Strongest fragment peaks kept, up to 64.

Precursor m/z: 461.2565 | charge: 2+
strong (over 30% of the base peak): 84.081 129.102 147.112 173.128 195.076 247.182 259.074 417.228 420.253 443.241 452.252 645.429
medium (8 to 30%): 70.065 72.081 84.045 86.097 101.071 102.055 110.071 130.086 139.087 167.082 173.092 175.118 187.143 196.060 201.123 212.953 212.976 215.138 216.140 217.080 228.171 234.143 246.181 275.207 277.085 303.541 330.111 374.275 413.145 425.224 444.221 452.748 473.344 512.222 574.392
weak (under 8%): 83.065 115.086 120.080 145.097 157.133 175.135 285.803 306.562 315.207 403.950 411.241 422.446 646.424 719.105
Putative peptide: EM[Oxidation]ATVVKK (confidence 99%)
PTMs: oxidation on M2
Chemical formula: C39H72N10O13S
Monoisotopic mass: 920.5001 Da
Intensity explained: 43%
Taxon: Bos taurus
Observed mass: 920.498 Da
Residues the ladder does not order: E1-M2
Peak annotations:
  72.08 imm V
  84.05 imm E-H2O
  84.08 imm K-NH3
  102.06 a(1)
  129.10 y(1)-H2O
  130.09 y(1)-NH3
  147.11 y(1)
  259.07 b(2)-H2O
  275.21 y(2)
  277.09 b(2)
  330.11 b(3)-H2O
  374.28 y(3)
  452.25 prec-H2O^2
  452.75 prec-NH3^2
  473.34 y(4)
  574.39 y(5)
  645.43 y(6)

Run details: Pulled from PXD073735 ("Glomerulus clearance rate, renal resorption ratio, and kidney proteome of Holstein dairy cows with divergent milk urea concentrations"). The biological material was derived from Bos taurus. The peptides come from proteins digested with trypsin. MS used: Q Exactive HF.